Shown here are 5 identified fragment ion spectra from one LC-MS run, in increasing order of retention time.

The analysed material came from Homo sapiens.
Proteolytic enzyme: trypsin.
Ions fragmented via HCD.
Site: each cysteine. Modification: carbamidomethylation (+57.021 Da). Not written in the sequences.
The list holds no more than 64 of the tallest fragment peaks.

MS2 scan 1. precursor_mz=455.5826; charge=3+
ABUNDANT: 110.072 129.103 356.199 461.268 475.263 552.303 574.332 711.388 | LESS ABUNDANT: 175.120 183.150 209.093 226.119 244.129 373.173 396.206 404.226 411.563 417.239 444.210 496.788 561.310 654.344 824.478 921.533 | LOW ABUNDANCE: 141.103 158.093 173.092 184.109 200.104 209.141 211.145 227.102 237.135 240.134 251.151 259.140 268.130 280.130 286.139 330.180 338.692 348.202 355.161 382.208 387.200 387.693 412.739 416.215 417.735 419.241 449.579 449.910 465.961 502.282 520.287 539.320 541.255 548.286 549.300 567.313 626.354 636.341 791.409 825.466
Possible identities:
1) DKEAPLHVAQTR 99%
Theoretical neutral mass: 1363.7208 Da; Backbone bonds with an ion: 10 of 11; Protein: Tektin-4 (TEKT4, Q8WW24); Residues: 333-344; Taxon: Homo sapiens; Neutral mass: 1363.726 Da
Peak identities:
110.072 → imm(H)
158.093 → y1-NH3
175.120 → y1
183.150 → int. PL-CO
200.104 → int. AQ
209.141 → int. HV-CO
211.145 → int. PL
226.119 → b2-H2O
227.102 → b2-NH3
237.135 → int. HV
244.129 → b2
251.151 → int. LH
259.140 → y2-NH3
348.202 → int. PLH
355.161 → b3-H2O
356.199 → y6^2+
373.173 → b3
387.200 → y3-NH3
387.693 → b7-NH3^2+
396.206 → b7^2+
404.226 → y3
412.739 → y7^2+
416.215 → a4
417.239 → y11^3+
419.241 → int. APLH
444.210 → b4
449.579 → p-H2O^3+
449.910 → p-NH3^3+
461.268 → y8^2+
475.263 → y4
496.788 → y9^2+
552.303 → y10-H2O^2+
561.310 → y10^2+
574.332 → y5
626.354 → a6
636.341 → b6-H2O
654.344 → b6
711.388 → y6
791.409 → b7
824.478 → y7
921.533 → y8

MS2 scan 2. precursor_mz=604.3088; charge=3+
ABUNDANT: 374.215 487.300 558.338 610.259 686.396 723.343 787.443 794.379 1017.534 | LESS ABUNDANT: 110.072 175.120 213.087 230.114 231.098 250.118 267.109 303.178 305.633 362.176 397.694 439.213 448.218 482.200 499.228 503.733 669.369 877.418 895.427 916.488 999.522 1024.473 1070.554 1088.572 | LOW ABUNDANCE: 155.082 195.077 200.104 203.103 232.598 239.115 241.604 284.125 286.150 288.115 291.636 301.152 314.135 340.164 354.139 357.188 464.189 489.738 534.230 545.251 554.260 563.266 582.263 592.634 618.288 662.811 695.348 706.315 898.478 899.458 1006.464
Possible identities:
1) HESQQLATETQALAQR 99%
Theoretical neutral mass: 1809.8969 Da; Backbone bonds with an ion: 14 of 15; Protein: Tektin-4 (TEKT4, Q8WW24); Residues: 67-82; Taxon: Homo sapiens; Neutral mass: 1809.905 Da
Peak identities:
110.072 → imm(H)
175.120 → y1
200.104 → int. QA
203.103 → int. TE-CO
213.087 → int. TE-H2O
230.114 → int. TQ
231.098 → int. TE
232.598 → b4-H2O^2+
239.115 → a2
241.604 → b4^2+
267.109 → b2
286.150 → y2-NH3
301.152 → int. TQA
303.178 → y2
305.633 → b5^2+
354.139 → b3
357.188 → y3-NH3
362.176 → b6^2+
374.215 → y3
397.694 → b7^2+
439.213 → b8-H2O^2+
448.218 → b8^2+
464.189 → b4-H2O
482.200 → b4
487.300 → y4
503.733 → b9-H2O^2+
554.260 → b10-H2O^2+
558.338 → y5
563.266 → b10^2+
582.263 → a5
610.259 → b5
618.288 → b11-H2O^2+
662.811 → b12^2+
669.369 → y6-NH3
686.396 → y6
695.348 → a6
706.315 → b6-NH3
723.343 → b6
787.443 → y7
794.379 → b7
877.418 → b8-H2O
895.427 → b8
898.478 → y8-H2O
899.458 → y8-NH3
916.488 → y8
999.522 → y9-H2O
1006.464 → b9-H2O
1017.534 → y9
1024.473 → b9
1070.554 → y10-H2O
1088.572 → y10

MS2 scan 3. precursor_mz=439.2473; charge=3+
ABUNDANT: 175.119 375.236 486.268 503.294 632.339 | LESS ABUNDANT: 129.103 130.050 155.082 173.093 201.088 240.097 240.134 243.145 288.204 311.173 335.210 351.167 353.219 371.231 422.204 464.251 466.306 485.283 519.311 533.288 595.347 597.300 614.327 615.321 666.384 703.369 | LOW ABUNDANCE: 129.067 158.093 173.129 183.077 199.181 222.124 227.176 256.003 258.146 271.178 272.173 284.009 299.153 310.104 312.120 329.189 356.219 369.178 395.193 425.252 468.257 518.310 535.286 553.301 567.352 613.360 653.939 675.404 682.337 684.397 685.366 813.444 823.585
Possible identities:
1) EKLLEAEQSLR 99%
Theoretical neutral mass: 1314.7143 Da; Backbone bonds with an ion: 8 of 10; Protein: Tektin-4 (TEKT4, Q8WW24); Residues: 381-391; Taxon: Homo sapiens; Neutral mass: 1314.720 Da
Peak identities:
158.093 → y1-NH3
173.093 → int. EA-CO
175.119 → y1
183.077 → int. EA-H2O
199.181 → int. LL-CO
201.088 → int. EA
227.176 → int. LL
240.134 → b2-H2O
243.145 → y4-H2O^2+
258.146 → b2
271.178 → y2-NH3
288.204 → y2
353.219 → b3-H2O
356.219 → int. LLE
371.231 → b3
375.236 → y3
464.251 → y8-H2O^2+
466.306 → b4-H2O
485.283 → y4-H2O
486.268 → y4-NH3
503.294 → y4
595.347 → b5-H2O
613.360 → b5
614.327 → y5-H2O
632.339 → y5
666.384 → b6-H2O
684.397 → b6
685.366 → y6-H2O
703.369 → y6
813.444 → b7

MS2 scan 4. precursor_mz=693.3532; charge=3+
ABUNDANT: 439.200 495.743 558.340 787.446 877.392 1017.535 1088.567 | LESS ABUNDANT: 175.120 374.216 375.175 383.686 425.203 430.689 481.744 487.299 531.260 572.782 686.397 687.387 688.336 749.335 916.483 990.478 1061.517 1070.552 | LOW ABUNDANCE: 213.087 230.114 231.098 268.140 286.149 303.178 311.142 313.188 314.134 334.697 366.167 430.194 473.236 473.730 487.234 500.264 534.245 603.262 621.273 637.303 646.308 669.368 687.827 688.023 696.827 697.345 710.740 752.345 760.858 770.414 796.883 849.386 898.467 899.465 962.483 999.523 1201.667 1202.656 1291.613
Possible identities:
1) [-17.0265]-QRHESQQLATETQALAQR 99%
Theoretical neutral mass: 2077.0301 Da; Backbone bonds with an ion: 15 of 17; Protein: Tektin-4 (TEKT4, Q8WW24); Residues: 65-82; Taxon: Homo sapiens; Neutral mass: 2077.038 Da
Peak identities:
175.120 → y1
213.087 → int. TE-H2O
230.114 → int. TQ
231.098 → int. TE
268.140 → b2
286.149 → y2-NH3
303.178 → y2
311.142 → b5^2+
313.188 → int. QLA
366.167 → b6-H2O^2+
374.216 → y3
375.175 → b6^2+
430.194 → b7-H2O^2+
430.689 → b7-NH3^2+
439.200 → b7^2+
487.234 → b8-NH3^2+
487.299 → y4
495.743 → b8^2+
500.264 → y9-H2O^2+
531.260 → b9^2+
534.245 → b4
558.340 → y5
572.782 → b10-H2O^2+
603.262 → b5-H2O
621.273 → b5
637.303 → b11-H2O^2+
646.308 → b11^2+
669.368 → y6-NH3
686.397 → y6
687.827 → b12-H2O^2+
696.827 → b12^2+
749.335 → b6
752.345 → b13-NH3^2+
760.858 → b13^2+
770.414 → y7-NH3
787.446 → y7
877.392 → b7
898.467 → y8-H2O
899.465 → y8-NH3
916.483 → y8
962.483 → a8
990.478 → b8
999.523 → y9-H2O
1017.535 → y9
1061.517 → b9
1070.552 → y10-H2O
1088.567 → y10
1201.667 → y11
1291.613 → b11

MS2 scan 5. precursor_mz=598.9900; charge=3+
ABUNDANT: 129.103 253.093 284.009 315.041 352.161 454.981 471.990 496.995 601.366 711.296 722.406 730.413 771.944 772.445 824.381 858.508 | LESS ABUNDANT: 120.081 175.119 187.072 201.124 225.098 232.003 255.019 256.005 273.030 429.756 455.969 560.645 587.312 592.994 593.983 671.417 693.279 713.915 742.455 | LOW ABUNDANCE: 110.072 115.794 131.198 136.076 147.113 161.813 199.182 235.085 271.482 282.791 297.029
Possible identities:
1) DHVETELLKEAELIR 90%
Theoretical neutral mass: 1793.9523 Da; Backbone bonds with an ion: 8 of 14; Protein: Tektin-4 (TEKT4, Q8WW24); Residues: 158-172; Taxon: Homo sapiens; Neutral mass: 1793.948 Da
Peak identities:
110.072 → imm(H)
175.119 → y1
225.098 → a2
235.085 → b2-H2O
253.093 → b2
352.161 → b3
429.756 → y7^2+
592.994 → p-H2O^3+
601.366 → y5
693.279 → b6-H2O
711.296 → b6
722.406 → y12^2+
730.413 → y6
771.944 → y13^2+
772.445 → y13^2+ iso1
824.381 → b7
858.508 → y7